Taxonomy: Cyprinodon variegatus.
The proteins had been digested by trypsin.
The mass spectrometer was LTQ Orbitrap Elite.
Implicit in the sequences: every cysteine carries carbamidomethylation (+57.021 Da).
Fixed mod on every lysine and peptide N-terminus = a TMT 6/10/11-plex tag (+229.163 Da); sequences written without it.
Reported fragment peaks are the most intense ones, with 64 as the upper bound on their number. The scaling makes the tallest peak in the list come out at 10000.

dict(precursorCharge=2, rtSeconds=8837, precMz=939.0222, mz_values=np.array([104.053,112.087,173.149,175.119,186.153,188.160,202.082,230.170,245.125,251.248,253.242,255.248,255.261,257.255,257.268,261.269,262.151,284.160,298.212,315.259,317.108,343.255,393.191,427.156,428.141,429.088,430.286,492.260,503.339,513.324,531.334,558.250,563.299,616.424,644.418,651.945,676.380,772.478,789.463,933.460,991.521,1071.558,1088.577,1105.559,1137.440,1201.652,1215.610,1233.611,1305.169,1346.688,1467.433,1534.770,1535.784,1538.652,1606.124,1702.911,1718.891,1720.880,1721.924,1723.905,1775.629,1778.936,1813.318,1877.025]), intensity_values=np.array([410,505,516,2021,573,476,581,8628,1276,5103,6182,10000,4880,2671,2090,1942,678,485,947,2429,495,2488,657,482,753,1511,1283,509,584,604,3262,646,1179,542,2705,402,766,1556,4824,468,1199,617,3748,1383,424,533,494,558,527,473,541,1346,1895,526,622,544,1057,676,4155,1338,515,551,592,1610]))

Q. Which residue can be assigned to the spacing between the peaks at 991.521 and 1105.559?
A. The match is asparagine (N): gap 114.038, residue mass 114.043.

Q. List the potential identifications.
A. LSTIQNSDIIAVMSR [99%]

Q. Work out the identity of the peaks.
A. 175.119 [y1], 262.151 [y2], 393.191 [y3], 492.260 [y4], 563.299 [y5], 676.380 [y6], 789.463 [y7], 991.521 [y9], 1105.559 [y10], 1233.611 [y11], 1534.770 [y14], 343.255 [b1], 430.286 [b2], 531.334 [b3], 644.418 [b4], 772.478 [b5], 1088.577 [b8], 1201.652 [b9], 1702.911 [b14], 245.125 [y2-17], 1215.610 [y11-18], 513.324 [b3-18], 1071.558 [b8-17], 315.259 [a1], 503.339 [a3], 616.424 [a4], 1877.025 [parent], 298.212 [int IIA], 317.108 [int NSD], 104.053 [imm. M], 112.087 [imm. R-17], 230.170 [intact tag], 1535.784 [y14 13C]

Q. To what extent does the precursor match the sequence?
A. Expected m/z 939.0218; deviation +0.4 ppm.

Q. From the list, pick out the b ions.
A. b1, b2, b3, b4, b5, b8, b9 and b14.